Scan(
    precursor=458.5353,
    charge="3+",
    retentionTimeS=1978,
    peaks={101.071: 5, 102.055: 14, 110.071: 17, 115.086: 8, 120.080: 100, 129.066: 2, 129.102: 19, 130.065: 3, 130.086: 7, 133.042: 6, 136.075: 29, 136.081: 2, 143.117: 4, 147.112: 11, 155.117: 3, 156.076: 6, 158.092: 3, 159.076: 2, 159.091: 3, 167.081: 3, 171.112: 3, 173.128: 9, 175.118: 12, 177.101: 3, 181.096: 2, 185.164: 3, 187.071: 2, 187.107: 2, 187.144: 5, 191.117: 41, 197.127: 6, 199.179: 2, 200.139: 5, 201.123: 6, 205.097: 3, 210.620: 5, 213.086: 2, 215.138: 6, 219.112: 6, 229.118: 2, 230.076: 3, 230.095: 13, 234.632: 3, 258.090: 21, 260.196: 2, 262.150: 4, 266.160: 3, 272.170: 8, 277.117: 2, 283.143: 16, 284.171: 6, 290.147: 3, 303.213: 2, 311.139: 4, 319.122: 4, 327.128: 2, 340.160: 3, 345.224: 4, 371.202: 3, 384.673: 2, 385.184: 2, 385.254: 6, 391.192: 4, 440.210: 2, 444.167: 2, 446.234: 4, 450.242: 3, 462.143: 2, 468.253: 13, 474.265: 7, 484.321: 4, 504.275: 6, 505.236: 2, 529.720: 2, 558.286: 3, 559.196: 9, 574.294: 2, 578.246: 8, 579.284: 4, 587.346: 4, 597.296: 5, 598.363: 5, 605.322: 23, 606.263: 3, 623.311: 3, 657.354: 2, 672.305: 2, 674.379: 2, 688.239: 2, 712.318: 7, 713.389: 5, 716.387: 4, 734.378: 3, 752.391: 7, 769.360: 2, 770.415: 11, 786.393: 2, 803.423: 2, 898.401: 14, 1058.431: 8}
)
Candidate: AFPC[Carbamidomethyl]WDEPSHK (very strong, 99%)
Mods: carbamidomethylation on C4
Elemental formula: C62H84N16O18S
Calculated monoisotopic mass: 1372.5870 Da
Error: -2.1 ppm
Bonds covered: 9 of 10
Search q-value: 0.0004
Source protein: Aminopeptidase (LOC116307796, A0A6P8J852)
Position in protein: 185-195
Measured neutral mass: 1372.584 Da
Fragment matches: imm E (102.055) | imm H (110.071) | imm F (120.080) | y_1-H2O (129.102) | y_1-NH3 (130.086) | imm C(cam) (133.042) | y_1 (147.112) | imm W (159.091) | y_3-H2O²⁺ (177.101) | a_2 (191.117) | b_2 (219.112) | y_4²⁺ (234.632) | y_2-H2O (266.160) | y_2 (284.171) | y_5-H2O²⁺ (290.147) | y_3 (371.202) | internal PC[Carbamidomethyl]W (444.167) | y_4-H2O (450.242) | internal C[Carbamidomethyl]WD (462.143) | y_4 (468.253) | y_8²⁺ (529.720) | internal PC[Carbamidomethyl]WD (559.196) | y_9²⁺ (578.246) | y_5-H2O (579.284) | y_5 (597.296) | internal PC[Carbamidomethyl]WDE (688.239) | y_6 (712.318) | y_7 (898.401) | y_8 (1058.431)

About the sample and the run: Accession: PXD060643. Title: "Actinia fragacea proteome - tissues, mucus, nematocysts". The analysed material came from Actinia fragacea. Experimental condition: extract: SDT buffer protein extract, trypsin digest. Enzyme: trypsin. Recorded with HCD fragmentation (instrument: Q Exactive HF).